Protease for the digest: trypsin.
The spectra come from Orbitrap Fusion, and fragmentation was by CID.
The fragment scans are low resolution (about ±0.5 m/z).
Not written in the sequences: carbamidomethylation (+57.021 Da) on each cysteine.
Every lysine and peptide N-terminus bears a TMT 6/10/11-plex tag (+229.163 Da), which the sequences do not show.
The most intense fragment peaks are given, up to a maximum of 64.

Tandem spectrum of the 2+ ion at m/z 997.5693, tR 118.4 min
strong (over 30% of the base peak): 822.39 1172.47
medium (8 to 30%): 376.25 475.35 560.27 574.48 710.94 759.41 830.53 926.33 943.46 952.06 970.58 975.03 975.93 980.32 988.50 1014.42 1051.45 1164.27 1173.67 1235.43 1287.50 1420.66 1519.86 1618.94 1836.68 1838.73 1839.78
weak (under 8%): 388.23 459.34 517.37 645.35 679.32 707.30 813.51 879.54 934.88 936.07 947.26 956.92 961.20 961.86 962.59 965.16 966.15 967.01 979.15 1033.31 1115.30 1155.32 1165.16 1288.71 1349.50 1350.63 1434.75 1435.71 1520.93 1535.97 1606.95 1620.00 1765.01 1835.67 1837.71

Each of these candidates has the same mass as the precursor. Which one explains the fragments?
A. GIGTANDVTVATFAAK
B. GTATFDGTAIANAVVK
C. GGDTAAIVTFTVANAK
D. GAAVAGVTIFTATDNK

Chosen: B (GTATFDGTAIANAVVK). Matches (b and y ions) = 3 for A, 28 for B, 7 for C and 3 for D.

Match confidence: 99%
Assignments: 822.39 -> b6+ | 1172.47 -> y10+ | 830.53 -> y6+ | 980.32 -> b8+ | 1519.86 -> b14+ | 988.50 -> p-H2O++ | 1051.45 -> b9+ | 376.25 -> y1+ | 475.35 -> y2+ | 1618.94 -> b15+ | 943.46 -> y7+ | 1420.66 -> b13+ | 759.41 -> y5+ | 1235.43 -> b11+ | 1014.42 -> y8+ | 574.48 -> y3+ | 1287.50 -> y11+ | 560.27 -> b4+ | 813.51 -> y6-NH3+ | 707.30 -> b5+ | 1434.75 -> y12+ | 1349.50 -> b12+ | 645.35 -> y4+ | 1535.97 -> y13+ | 1620.00 -> b15+ isotope | 879.54 -> b7+ | 459.34 -> b3+ | 1520.93 -> b14+ isotope | 1033.31 -> b9-H2O+ | 679.32 -> a5+ | 1350.63 -> b12+ isotope | 962.59 -> b8-H2O+ | 1435.71 -> y12+ isotope | 1606.95 -> y14+ | 388.23 -> b2+